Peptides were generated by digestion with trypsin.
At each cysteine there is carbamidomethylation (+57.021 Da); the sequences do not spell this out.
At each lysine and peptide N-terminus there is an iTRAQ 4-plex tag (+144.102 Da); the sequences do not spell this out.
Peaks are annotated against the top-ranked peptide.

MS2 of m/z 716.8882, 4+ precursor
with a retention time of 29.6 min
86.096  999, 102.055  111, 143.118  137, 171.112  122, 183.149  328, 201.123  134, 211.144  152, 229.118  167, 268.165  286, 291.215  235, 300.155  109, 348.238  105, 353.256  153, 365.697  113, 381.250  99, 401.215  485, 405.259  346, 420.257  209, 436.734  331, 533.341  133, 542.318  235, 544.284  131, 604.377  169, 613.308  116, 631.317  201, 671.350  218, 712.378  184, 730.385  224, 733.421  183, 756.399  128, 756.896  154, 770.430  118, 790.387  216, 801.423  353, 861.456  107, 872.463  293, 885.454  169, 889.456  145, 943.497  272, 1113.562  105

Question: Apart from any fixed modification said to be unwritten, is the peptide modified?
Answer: No, none to report.

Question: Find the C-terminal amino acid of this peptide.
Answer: Lysine, i.e. K.

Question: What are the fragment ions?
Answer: 291.215 = y1; 348.238 = y2; 405.259 = y3; 542.318 = y4; 770.430 = y6; 885.454 = y7; 1113.562 = y9; 756.399 = y13^2; 861.456 = y15^2; 544.284 = b4; 631.317 = b5; 730.385 = b6; 801.423 = b7; 872.463 = b8; 943.497 = b9; 613.308 = b5-18; 143.118 = internal VA-28; 171.112 = internal VA; 183.149 = internal PL-28; 201.123 = internal LS; 211.144 = internal PL; 229.118 = internal EV; 268.165 = internal PLG; 300.155 = internal GIE; 381.250 = internal PLGI; 86.096 = L/I immonium; 102.055 = E immonium; 756.896 = y13^2 isotope

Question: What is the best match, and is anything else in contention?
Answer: NVGESVAAALSPLGIEVDIDVEHGGK
Confidence: secure, 99%

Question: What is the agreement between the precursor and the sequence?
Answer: Theoretical m/z = 716.8865, thus error = +2.3 ppm.

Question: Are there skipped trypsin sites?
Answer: None were missed.

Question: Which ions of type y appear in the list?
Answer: y1, y2, y3, y4, y6, y7, y9, y13 and y15.